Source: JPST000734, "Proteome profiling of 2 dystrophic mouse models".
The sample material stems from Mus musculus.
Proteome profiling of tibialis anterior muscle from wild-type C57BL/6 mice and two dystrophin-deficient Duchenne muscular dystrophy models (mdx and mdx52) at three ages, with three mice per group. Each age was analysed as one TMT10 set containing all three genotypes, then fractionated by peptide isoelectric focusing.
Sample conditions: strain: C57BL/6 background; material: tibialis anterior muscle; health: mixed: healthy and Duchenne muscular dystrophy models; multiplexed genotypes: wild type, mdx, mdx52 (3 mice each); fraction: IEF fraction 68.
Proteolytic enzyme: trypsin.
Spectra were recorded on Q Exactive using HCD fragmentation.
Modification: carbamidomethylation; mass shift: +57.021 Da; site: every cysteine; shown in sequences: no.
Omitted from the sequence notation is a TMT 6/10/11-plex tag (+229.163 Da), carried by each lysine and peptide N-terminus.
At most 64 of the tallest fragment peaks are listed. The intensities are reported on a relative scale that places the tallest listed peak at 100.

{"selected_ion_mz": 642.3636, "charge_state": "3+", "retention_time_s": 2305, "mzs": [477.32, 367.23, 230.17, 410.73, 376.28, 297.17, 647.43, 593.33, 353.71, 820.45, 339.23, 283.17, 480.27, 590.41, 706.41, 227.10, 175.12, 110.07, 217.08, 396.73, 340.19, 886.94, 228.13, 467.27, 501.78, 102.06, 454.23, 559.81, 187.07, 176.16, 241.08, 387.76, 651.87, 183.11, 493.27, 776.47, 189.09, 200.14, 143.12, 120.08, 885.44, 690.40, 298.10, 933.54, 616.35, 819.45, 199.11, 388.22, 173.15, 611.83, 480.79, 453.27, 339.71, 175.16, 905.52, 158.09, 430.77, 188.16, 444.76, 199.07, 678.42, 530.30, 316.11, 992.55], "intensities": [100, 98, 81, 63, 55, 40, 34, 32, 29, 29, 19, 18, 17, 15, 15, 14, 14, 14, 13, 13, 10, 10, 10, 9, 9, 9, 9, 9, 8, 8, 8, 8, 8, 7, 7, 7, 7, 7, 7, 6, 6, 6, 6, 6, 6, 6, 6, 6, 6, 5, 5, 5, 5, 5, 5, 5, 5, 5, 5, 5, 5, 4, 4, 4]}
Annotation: 477.32 y2; 367.23 b1; 230.17 tag ion; 410.73 b5^2+; 376.28 y1; 297.17 b3^2+; 647.43 y4; 593.33 b3; 353.71 b4^2+; 820.45 b5; 339.23 a1; 590.41 y3; 706.41 b4; 227.10 int(PE); 110.07 immonium H; 217.08 int(SE); 340.19 int(PEL); 228.13 int(LN); 467.27 b6^2+; 501.78 b7-H2O^2+; 102.06 immonium E; 454.23 int(PELN); 187.07 int(EG); 776.47 y5; 189.09 int(SE-CO); 200.14 int(LN-CO); 298.10 int(EEG-H2O); 933.54 b6; 199.11 int(PE-CO); 905.52 y6; 199.07 int(SE-H2O); 678.42 a4; 316.11 int(EEG); 992.55 y7
ID: HPELNISEEGITK, confident, 99%
PTMs: only the fixed ones | Elemental formula: C79[13C]8H143N19[15N]2O27 | Monoisotopic mass: 1924.0671 Da | Mass error: +1.0 ppm | Explained intensity: 77% | Organism: Mus musculus | Observed mass: 1924.069 Da | Residues whose order the peaks leave open: P2-E3